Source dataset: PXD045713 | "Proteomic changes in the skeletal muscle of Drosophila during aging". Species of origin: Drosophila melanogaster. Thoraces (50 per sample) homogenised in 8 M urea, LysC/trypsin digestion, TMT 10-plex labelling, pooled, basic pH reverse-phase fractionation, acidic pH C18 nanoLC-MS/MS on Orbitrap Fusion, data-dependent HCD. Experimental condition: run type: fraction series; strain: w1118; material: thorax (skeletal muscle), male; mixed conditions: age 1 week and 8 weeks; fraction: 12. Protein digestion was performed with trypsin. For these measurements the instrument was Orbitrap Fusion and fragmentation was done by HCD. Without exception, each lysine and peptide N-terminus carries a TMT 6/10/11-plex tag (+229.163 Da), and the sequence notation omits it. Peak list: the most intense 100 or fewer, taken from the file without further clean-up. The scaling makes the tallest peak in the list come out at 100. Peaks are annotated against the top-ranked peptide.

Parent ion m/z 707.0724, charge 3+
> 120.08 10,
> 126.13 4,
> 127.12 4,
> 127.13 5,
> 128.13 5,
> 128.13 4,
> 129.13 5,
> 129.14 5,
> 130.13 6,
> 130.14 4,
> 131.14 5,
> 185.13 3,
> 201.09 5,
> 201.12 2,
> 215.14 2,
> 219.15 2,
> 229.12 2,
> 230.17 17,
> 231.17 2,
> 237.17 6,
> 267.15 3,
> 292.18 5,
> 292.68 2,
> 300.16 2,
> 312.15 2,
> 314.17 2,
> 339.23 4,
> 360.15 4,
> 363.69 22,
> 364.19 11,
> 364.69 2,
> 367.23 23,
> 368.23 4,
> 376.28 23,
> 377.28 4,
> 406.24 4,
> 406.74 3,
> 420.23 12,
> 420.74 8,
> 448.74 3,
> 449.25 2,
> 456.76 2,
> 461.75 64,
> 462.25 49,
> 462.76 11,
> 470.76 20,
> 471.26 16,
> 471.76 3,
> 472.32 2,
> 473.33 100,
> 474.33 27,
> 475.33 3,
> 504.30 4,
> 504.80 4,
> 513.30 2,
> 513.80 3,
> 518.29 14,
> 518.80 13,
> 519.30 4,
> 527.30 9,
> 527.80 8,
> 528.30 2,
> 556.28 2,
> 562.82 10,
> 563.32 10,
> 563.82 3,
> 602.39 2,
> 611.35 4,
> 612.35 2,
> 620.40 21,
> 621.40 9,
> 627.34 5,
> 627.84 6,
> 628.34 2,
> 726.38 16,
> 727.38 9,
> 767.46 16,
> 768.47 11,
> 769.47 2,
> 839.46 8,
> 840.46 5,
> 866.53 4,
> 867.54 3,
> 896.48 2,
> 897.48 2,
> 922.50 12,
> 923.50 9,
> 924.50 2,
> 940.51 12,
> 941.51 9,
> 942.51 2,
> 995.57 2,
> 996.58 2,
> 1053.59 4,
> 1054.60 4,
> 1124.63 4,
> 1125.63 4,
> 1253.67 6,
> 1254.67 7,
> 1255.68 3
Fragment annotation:
  376.28 y1+
  473.33 y2+
  237.17 y2++
  620.40 y3+
  767.46 y4+
  866.53 y5+
  995.57 y6+
  367.23 b1+
  611.35 b3+
  726.38 b4+
  363.69 b4++
  839.46 b5+
  420.23 b5++
  940.51 b6+
  470.76 b6++
  1053.59 b7+
  527.30 b7++
  1124.63 b8+
  562.82 b8++
  1253.67 b9+
  627.34 b9++
  602.39 y3-H2O+
  922.50 b6-H2O+
  461.75 b6-H2O++
  518.29 b7-H2O++
  339.23 a1+
  185.13 internal LA
  201.09 internal AE
  201.12 internal DL-CO
  215.14 internal LT
  229.12 internal DL
  300.16 internal AEV
  314.17 internal LAE
  360.15 internal PFD
  120.08 immonium F
  230.17 intact tag
  126.13 reporter ion
  127.12 reporter ion
  127.13 reporter ion
  128.13 reporter ion
  128.13 reporter ion
  129.13 reporter ion
  129.14 reporter ion
  130.13 reporter ion
  130.14 reporter ion
  131.14 reporter ion
  231.17 intact tag isotope
  364.19 b4++ isotope
  364.69 b4++ 2nd isotope
  368.23 b1+ isotope
  377.28 y1+ isotope
  420.74 b5++ isotope
  462.25 b6-H2O++ isotope
  462.76 b6-H2O++ 2nd isotope
  471.26 b6++ isotope
  471.76 b6++ 2nd isotope
  474.33 y2+ isotope
  475.33 y2+ 2nd isotope
  518.80 b7-H2O++ isotope
  519.30 b7-H2O++ 2nd isotope
  527.80 b7++ isotope
  528.30 b7++ 2nd isotope
  563.32 b8++ isotope
  563.82 b8++ 2nd isotope
  612.35 b3+ isotope
  621.40 y3+ isotope
  627.84 b9++ isotope
  628.34 b9++ 2nd isotope
  727.38 b4+ isotope
  768.47 y4+ isotope
  769.47 y4+ 2nd isotope
  840.46 b5+ isotope
  867.54 y5+ isotope
  923.50 b6-H2O+ isotope
  924.50 b6-H2O+ 2nd isotope
  941.51 b6+ isotope
  942.51 b6+ 2nd isotope
  996.58 y6+ isotope
  1054.60 b7+ isotope
  1125.63 b8+ isotope
  1254.67 b9+ isotope
  1255.68 b9+ 2nd isotope
Match: HPFDLTLAEVFFPK - confident
PTMs: only the fixed ones; Calculated monoisotopic mass: 2118.1919 Da; Precursor mass error: +1.6 ppm; Explained intensity: 94%; Bonds covered: 12 of 13; Protein match: Interleukin enhancer-binding factor 2 homolog (CG5641, Q9VG73); Location: 28-41; Taxon: Drosophila melanogaster; Neutral mass: 2118.195 Da; Stretches of unproven order: P2-F3